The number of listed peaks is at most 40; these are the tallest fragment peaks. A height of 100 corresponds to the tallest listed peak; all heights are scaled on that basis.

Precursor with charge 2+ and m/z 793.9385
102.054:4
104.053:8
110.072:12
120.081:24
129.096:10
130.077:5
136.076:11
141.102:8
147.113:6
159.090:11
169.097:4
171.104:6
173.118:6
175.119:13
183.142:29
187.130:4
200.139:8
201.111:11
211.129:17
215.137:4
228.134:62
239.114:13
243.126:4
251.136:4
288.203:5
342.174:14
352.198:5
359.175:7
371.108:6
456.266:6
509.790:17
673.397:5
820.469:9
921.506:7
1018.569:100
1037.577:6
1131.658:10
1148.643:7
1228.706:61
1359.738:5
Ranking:
  INMPIPTFASLNLR 99%
Modified residues: none
Calculated monoisotopic mass: 1585.8650 Da
Intensity explained: 60%
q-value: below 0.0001
Observed mass: 1585.862 Da
What each peak is: immonium M at 104.05 | immonium F at 120.08 | y1 at 175.12 | a2 at 200.14 | b2 at 228.13 | y2 at 288.20 | b3 at 359.18 | y9(2+) at 509.79 | y6 at 673.40 | y7 at 820.47 | y9 at 1018.57 | y10 at 1131.66 | y11 at 1228.71 | y12 at 1359.74

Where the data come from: The biological material was derived from Gallus gallus. Experimental condition: strain: specific-pathogen-free White Leghorn; material: spleen; time: 4 days post-infection. Proteins were proteolysed with trypsin. The spectra were recorded on Q Exactive.